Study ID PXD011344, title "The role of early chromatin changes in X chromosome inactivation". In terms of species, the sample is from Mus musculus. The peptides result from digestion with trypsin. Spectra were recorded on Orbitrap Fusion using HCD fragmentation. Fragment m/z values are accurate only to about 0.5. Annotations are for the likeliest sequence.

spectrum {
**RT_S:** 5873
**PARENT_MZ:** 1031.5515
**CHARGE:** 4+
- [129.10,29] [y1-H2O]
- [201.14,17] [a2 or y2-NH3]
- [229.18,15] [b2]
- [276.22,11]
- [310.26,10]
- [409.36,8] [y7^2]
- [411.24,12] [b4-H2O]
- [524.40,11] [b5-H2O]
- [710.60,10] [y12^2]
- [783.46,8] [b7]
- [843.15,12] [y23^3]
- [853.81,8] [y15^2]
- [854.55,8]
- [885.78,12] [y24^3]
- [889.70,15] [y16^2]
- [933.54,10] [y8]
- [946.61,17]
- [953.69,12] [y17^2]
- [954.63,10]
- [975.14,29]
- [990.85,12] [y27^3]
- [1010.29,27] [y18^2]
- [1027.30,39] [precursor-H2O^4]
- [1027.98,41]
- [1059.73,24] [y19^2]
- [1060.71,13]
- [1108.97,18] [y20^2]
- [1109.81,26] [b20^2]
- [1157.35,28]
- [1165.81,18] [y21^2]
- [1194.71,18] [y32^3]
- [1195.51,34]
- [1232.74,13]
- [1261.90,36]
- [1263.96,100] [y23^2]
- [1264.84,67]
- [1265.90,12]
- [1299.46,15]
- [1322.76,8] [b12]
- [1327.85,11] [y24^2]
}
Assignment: EVLSLLQEKNPAFKPVLVVIQAGDDNLMKDMNQNLAK - firm, 99%
Modifications: none; Chemical formula: C182H304N48O56S2; Monoisotopic mass: 4122.1857 Da; Intensity explained: 58%; Bonds covered: 17 of 36; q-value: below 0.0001; Protein match: Monofunctional C1-tetrahydrofolate synthase, mitochondrial (Mthfd1l, Q3V3R1); Species: Mus musculus; Measured neutral mass: 4122.177 Da; Order taken from the database: E1-V2, L3-L5, L6-Q7, E8-N10, P11-A12, P15-V16, G23-D25, N26-K29, M31-K37